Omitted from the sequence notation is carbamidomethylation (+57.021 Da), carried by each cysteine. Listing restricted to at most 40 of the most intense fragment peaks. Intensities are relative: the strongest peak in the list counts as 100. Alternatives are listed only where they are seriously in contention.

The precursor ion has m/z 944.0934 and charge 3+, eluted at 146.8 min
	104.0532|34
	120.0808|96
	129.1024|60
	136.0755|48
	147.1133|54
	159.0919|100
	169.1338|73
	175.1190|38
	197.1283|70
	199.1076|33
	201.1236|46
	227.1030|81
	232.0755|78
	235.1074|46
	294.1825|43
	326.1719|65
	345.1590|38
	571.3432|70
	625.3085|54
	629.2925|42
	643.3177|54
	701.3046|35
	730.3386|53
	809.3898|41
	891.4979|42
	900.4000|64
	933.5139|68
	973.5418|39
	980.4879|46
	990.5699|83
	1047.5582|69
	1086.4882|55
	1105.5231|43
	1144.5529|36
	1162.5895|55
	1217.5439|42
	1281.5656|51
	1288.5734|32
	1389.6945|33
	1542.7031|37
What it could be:
1. HTFVGTPCWMAPEVMEQVTGYDFK | 90%
Formula: C128H184N30O37S3
Monoisotopic mass: 2829.2601 Da
Precursor error: -0.6 ppm
Share of listed intensity explained: 43%
Bonds covered: 9 of 23
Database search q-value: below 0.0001
Order taken from the database: H1-T6, P7-C8, P12-V18, G20-D22
Peaks accounted for: 147.1133 is y1 | 294.1825 is y2 | 629.2925 is y5 | 730.3386 is y6 | 1542.7031 is y13 | 643.3177 is b6 | 900.4000 is b8 | 1086.4882 is b9 | 1217.5439 is b10 | 1288.5734 is b11 | 129.1024 is y1-H2O | 625.3085 is b6-H2O | 326.1719 is internal-PEV | 104.0532 is M immonium | 120.0808 is F immonium | 136.0755 is Y immonium | 159.0919 is W immonium

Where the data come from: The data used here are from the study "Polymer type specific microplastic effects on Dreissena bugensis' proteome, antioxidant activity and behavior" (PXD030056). The biological material was derived from Dreissena rostriformis bugensis. The sample: material: digestive gland. Digest: trypsin. Instrument | Q Exactive HF-X.